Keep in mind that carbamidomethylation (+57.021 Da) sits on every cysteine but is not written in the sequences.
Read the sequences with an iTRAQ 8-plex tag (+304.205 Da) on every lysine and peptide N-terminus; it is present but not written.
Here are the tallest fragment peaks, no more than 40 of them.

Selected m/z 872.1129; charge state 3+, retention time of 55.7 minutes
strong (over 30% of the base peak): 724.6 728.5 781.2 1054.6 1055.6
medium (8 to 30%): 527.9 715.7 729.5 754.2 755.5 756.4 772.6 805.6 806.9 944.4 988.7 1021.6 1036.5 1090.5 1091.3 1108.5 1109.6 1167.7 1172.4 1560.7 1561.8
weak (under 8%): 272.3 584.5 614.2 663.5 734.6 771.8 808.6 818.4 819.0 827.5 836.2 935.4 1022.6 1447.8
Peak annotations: 272.3 -> y2 | 728.5 -> y6 | 1054.6 -> y10 | 527.9 -> y10^2 | 1167.7 -> y11 | 584.5 -> y11^2 | 754.2 -> y15^2 | 663.5 -> b4 | 734.6 -> b5 | 805.6 -> b6 | 1021.6 -> b8 | 1108.5 -> b9 | 1447.8 -> b13 | 724.6 -> b13^2 | 781.2 -> b14^2 | 944.4 -> b18^2 | 1172.4 -> b22^2 | 1036.5 -> y10-H2O | 715.7 -> b13-H2O^2 | 771.8 -> b14-H2O^2 | 729.5 -> y6 13C | 1022.6 -> b8 13C | 1055.6 -> y10 13C | 1109.6 -> b9 13C
First choice: ASSLAASESPGNALPTGAPETEPR - 90%
Precursor error: -0.8 ppm
Explained intensity: 74%
Observed mass: 2613.317 Da
Residues whose order the peaks leave open: A1-L4, S7-E8, P10-A13, P15-A18, P19-E22, P23-R24

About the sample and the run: Taxonomy: Rattus rattus. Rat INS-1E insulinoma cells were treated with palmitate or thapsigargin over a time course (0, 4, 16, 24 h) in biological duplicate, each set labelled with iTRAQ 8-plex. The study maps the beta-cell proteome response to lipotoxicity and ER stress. Sample details: material: INS-1E insulinoma cells; strain: INS-1E. Proteins were digested with trypsin. The measurements used LTQ Orbitrap Velos as the mass spectrometer and CID for fragmentation. Fragments were measured at unit resolution, so match them within 0.5 m/z.